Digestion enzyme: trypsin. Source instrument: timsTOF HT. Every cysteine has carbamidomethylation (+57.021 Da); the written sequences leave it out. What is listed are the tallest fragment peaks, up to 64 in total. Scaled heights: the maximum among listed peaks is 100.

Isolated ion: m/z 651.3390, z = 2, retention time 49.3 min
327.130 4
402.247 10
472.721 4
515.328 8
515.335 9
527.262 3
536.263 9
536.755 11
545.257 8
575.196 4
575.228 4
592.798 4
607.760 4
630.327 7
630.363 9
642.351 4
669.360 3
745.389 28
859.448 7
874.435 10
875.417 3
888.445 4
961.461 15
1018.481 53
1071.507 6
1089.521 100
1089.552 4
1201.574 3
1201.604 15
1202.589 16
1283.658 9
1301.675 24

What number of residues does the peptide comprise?
12 residues long.

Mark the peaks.
402.25 is y_3, 472.72 is y_8-NH3²⁺, 515.33 is y_4, 536.26 is y_10-H2O²⁺, 536.76 is y_10-NH3²⁺, 545.26 is y_10²⁺, 592.80 is y_11-H2O²⁺, 630.36 is y_5, 745.39 is y_6, 874.44 is y_7, 961.46 is y_8, 1018.48 is y_9, 1071.51 is y_10-H2O, 1089.52 is y_10, 1202.59 is y_11, 1301.68 is p

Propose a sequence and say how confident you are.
{"VIAGSEDDINLR": "high, 99%"}

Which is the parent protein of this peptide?
Uncharacterized protein (A0A6M4B9V7, Pseudomonas phage), residues 68 to 79.

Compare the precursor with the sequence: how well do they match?
The theoretical value, m/z 651.3384, yields a relative error of +0.9 ppm.

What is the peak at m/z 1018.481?
The peak at m/z 1018.481 comes from y_9, that is, the last 9 residues (GSEDDINLR), charge 1+.